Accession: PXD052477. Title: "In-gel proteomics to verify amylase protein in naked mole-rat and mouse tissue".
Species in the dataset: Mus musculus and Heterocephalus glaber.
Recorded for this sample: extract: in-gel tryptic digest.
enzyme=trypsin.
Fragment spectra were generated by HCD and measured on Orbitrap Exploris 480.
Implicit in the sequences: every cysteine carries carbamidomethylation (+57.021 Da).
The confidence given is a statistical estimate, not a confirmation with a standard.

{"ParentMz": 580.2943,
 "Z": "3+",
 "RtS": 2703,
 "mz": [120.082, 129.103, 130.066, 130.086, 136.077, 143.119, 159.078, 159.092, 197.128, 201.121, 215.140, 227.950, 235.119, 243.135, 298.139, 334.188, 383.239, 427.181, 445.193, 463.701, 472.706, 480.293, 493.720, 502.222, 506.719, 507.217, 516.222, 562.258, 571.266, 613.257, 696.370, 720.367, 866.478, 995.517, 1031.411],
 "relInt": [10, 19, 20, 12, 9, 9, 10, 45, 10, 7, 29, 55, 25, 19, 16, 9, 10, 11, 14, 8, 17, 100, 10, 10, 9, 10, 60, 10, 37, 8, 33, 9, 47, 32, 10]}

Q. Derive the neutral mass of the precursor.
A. The calculation (m/z − 1.00728) × 3 returns 1737.861 Da.

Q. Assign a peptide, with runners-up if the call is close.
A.
1. LEDSLWEGLTDPHVK [0.99]

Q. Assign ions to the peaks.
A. 480.293 y4, 866.478 y8, 159.092 immonium W, 696.370 y6, 995.517 y9, 215.140 a2, 235.119 internal PH, 129.103 y1-H2O, 243.135 b2, 445.193 b4, 130.086 y1-NH3, 427.181 b4-H2O, 383.239 y3, 334.188 internal PHV